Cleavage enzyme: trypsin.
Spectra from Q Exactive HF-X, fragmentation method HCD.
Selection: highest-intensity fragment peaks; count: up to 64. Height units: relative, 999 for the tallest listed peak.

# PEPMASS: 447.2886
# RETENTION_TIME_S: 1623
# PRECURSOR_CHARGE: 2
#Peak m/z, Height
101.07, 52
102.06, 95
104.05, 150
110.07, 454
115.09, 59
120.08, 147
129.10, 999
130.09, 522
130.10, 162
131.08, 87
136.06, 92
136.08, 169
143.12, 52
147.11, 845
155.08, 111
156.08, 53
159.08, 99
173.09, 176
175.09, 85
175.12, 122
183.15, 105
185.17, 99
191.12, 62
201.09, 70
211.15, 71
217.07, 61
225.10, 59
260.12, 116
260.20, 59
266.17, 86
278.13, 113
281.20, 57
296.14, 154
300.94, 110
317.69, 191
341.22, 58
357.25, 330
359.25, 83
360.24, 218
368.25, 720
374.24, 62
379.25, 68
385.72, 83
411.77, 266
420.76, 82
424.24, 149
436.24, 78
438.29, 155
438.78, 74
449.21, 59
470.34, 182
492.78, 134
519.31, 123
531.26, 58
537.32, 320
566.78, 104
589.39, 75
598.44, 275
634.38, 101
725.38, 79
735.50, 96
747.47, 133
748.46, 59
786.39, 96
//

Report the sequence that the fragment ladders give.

The precursor m/z of 447.2886 at charge 2+ translates to a neutral mass of 892.563 Da.

y series from the C-terminal end, starting value H2O + H+ (19.018):
y1 147.11: +128.09 = K
y2 260.20: +113.09 = L/I
y3 357.25: +97.05 = P
y4 470.34: +113.09 = L/I
y5 598.44: +128.10 = K
y6 735.50: +137.06 = H
MH+ exceeds the last y ion by 158.07, corresponding to tentatively A + S, or G + T, order unknown

The b series goes from the N-terminus, and its starting value is a proton (1.007):
b2 159.08: +158.07 = tentatively A + S, or G + T, order unknown
b3 296.14: +137.06 = H
b4 424.24: +128.10 = K
b5 537.32: +113.08 = L/I
b6 634.38: +97.06 = P
b7 747.47: +113.09 = L/I
From the last b ion to the whole peptide (MH+, less water): 128.09 = K

Reading, N- to C-terminus: <158.07>HKLPLK (unresolved stretches are given as masses). Any L could be I.

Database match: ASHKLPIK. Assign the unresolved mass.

158.07 Da is AS, whose residues add up to 158.069.
Its calculated mass is 892.549 Da, and the precursor gives 892.563.

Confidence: confident
Identified fragments: 110.07 (Imm-H), 129.10 (y_1-H2O), 130.09 (y_1-NH3), 131.08 (a_2), 147.11 (y_1), 159.08 (b_2), 183.15 (int(LP-CO)), 211.15 (int(LP)), 225.10 (int(SH)), 260.20 (y_2), 266.17 (int(HK)), 278.13 (b_3-H2O), 296.14 (b_3), 317.69 (b_6²⁺), 357.25 (y_3), 368.25 (y_6²⁺), 374.24 (b_7²⁺), 379.25 (int(HKL)), 411.77 (y_7²⁺), 424.24 (b_4), 438.29 (p-H2O²⁺), 470.34 (y_4), 519.31 (b_5-H2O), 537.32 (b_5), 598.44 (y_5), 634.38 (b_6), 735.50 (y_6), 747.47 (b_7)